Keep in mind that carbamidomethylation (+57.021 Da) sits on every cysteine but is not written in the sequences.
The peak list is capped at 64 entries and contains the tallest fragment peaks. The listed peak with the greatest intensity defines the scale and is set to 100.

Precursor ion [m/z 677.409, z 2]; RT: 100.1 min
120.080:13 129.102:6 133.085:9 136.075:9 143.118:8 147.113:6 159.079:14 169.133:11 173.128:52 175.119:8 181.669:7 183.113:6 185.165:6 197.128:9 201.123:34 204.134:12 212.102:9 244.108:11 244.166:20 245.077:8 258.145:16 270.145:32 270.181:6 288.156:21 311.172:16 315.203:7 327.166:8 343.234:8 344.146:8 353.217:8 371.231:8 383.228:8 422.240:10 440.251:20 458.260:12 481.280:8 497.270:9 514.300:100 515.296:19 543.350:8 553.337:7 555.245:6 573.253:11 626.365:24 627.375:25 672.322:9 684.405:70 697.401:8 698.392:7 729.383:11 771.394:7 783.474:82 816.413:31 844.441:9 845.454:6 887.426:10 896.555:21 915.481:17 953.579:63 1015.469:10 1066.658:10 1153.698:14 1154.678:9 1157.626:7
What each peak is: 147.113 [y1]; 204.134 [y2]; 514.300 [y5]; 627.375 [y6]; 684.405 [y7]; 783.474 [y8]; 896.555 [y9]; 953.579 [y10]; 1066.658 [y11]; 1153.698 [y12]; 201.123 [b2]; 288.156 [b3]; 458.260 [b5]; 129.102 [y1-18]; 497.270 [y5-17]; 183.113 [b2-18]; 270.145 [b3-18]; 383.228 [b4-18]; 440.251 [b5-18]; 553.337 [b6-18]; 173.128 [a2]; 212.102 [int PN]; 258.145 [int SLG]; 270.181 [int GIV]; 311.172 [int PNV]; 371.231 [int LSLG]
Assignment: SLSLGIVGLPNVGK - 0.99
Chemical formula: C61H108N16O18; Matched intensity: 62%; Cleavages seen: 10 of 13; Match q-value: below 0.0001; Neutral mass: 1352.803 Da; Order not fixed by the main ion series: S1-L2, P10-V12
Looks chimeric with: VTQDEVVDEVVSDVAEAPK [z=3] - 244.166 [y2]; 315.203 [y3]; 573.253 [b5]; 672.322 [b6]; 729.383 [y7]; 816.413 [y8]; 915.481 [y9]

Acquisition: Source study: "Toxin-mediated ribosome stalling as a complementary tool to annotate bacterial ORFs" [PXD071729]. Sample: Mycobacterium tuberculosis H37Rv. Digest: trypsin. Spectra from Orbitrap Eclipse.